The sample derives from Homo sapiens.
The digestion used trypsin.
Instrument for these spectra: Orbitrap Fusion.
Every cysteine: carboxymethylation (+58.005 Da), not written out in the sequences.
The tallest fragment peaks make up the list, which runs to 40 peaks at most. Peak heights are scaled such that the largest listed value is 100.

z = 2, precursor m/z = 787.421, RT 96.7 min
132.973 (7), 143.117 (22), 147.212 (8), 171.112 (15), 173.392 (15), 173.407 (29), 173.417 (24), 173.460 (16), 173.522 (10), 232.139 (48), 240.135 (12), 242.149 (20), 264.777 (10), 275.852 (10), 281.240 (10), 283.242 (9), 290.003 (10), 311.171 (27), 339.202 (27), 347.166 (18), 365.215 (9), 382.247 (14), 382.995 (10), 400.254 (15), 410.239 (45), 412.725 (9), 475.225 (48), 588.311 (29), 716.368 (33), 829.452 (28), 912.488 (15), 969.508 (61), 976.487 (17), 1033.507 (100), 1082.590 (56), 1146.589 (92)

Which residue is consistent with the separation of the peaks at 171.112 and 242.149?
A difference of 71.037 is observed; it matches alanine (A), residue mass 71.037.

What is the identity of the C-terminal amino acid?
It is arginine (R).

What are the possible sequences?
GIASVLGM(ox)LQLGADGR
Assignment confidence: almost certain

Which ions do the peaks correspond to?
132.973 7 n/a
143.117 22 a2
147.212 8 n/a
171.112 15 b2
173.392 15 n/a
173.407 29 n/a
173.417 24 n/a
173.460 16 n/a
173.522 10 n/a
232.139 48 y2
240.135 12 n/a
242.149 20 b3
264.777 10 n/a
275.852 10 n/a
281.240 10 n/a
283.242 9 n/a
290.003 10 n/a
311.171 27 b4-H2O
339.202 27 n/a
347.166 18 y3
365.215 9 n/a
382.247 14 n/a
382.995 10 n/a
400.254 15 n/a
410.239 45 b5-H2O
412.725 9 n/a
475.225 48 y5
588.311 29 y6
716.368 33 y7
829.452 28 y8
912.488 15 y9-CH4SO
969.508 61 b10-NH3
976.487 17 y9
1033.507 100 y10
1082.590 56 b11-NH3
1146.589 92 y11